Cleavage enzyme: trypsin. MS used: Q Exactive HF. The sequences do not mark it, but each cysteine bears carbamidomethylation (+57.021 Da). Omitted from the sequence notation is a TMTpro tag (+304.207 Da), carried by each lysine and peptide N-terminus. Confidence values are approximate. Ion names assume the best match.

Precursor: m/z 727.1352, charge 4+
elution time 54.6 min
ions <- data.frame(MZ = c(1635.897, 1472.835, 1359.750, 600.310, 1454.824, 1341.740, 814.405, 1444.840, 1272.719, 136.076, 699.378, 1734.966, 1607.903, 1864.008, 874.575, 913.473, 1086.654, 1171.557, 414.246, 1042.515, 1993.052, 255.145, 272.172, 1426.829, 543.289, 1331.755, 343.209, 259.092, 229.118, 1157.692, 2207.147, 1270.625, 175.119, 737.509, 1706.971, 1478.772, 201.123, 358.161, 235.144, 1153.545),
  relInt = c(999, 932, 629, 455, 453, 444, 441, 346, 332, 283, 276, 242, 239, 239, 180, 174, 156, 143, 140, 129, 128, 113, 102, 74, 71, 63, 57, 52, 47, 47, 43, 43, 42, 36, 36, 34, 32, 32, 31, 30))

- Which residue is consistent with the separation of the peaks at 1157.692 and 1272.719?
  Gap: 115.027 | Match: aspartate (D) | Residue mass: 115.027

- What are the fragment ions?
  175.119 = y1, 272.172 = y2, 343.209 = y3, 414.246 = y4, 543.289 = y5, 600.310 = y6, 699.378 = y7, 814.405 = y8, 913.473 = y9, 1042.515 = y10, 1171.557 = y11, 1270.625 = y12, 737.509 = b1, 874.575 = b2, 1086.654 = b4, 1157.692 = b5, 1272.719 = b6, 1359.750 = b7, 1472.835 = b8, 1635.897 = b9, 1734.966 = b10, 1864.008 = b11, 1993.052 = b12, 2207.147 = b14, 255.145 = y2-NH3, 1153.545 = y11-H2O, 1341.740 = b7-H2O, 1454.824 = b8-H2O, 1331.755 = a7, 1444.840 = a8, 1607.903 = a9, 1706.971 = a10, 201.123 = internal SL, 229.118 = internal VE, 259.092 = internal EE, 358.161 = internal VEE, 136.076 = imm(Y)

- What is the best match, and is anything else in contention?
  * KHPDADSLYVEEVDVGEAAPR, 0.99

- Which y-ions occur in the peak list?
  y1, y2, y3, y4, y5, y6, y7, y8, y9, y10, y11 and y12.

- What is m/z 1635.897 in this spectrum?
  You are looking at b9 at m/z 1635.897, which corresponds to the first 9 residues (KHPDADSLY), charge 1+.